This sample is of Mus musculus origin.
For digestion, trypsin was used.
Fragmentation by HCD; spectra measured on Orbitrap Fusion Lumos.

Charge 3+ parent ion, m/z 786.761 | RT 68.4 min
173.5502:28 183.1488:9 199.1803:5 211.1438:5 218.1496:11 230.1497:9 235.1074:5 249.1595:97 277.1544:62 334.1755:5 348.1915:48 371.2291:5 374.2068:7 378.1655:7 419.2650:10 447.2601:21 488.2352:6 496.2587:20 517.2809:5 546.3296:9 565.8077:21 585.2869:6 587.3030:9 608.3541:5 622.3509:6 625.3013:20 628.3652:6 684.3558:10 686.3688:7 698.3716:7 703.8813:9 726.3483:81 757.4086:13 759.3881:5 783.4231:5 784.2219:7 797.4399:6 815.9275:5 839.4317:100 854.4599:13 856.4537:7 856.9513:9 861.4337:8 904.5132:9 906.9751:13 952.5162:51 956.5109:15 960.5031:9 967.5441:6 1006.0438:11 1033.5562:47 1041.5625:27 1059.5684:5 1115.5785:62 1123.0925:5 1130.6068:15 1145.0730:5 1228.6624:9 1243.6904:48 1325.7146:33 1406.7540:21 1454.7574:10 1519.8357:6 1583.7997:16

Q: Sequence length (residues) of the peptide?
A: 20 amino acid residues.

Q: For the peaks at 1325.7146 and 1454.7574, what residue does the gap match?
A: gap=129.0428; residue=glutamate (E); residue mass=129.0426

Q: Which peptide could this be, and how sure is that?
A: LYAVVTKEEPIYIITEFMAK
Match confidence: 0.99

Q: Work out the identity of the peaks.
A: 218.1496 y2, 496.2587 y4, 625.3013 y5, 726.3483 y6, 839.4317 y7, 952.5162 y8, 1115.5785 y9, 1228.6624 y10, 1325.7146 y11, 1454.7574 y12, 1583.7997 y13, 856.4537 y14(2+), 906.9751 y15(2+), 956.5109 y16(2+), 1006.0438 y17(2+), 1041.5625 y18(2+), 1123.0925 y19(2+), 277.1544 b2, 348.1915 b3, 447.2601 b4, 546.3296 b5, 904.5132 b8, 1033.5562 b9, 517.2809 b9(2+), 1130.6068 b10, 565.8077 b10(2+), 1243.6904 b11, 622.3509 b11(2+), 1406.7540 b12, 703.8813 b12(2+), 1519.8357 b13, 249.1595 a2, 419.2650 a4, 183.1488 int. PI-CO, 211.1438 int. PI, 230.1497 int. TK, 235.1074 int. YA, 334.1755 int. YAV, 371.2291 int. AVVT, 374.2068 int. PIY, 378.1655 int. TEF, 488.2352 int. TKEE, 856.9513 y14(2+) 13C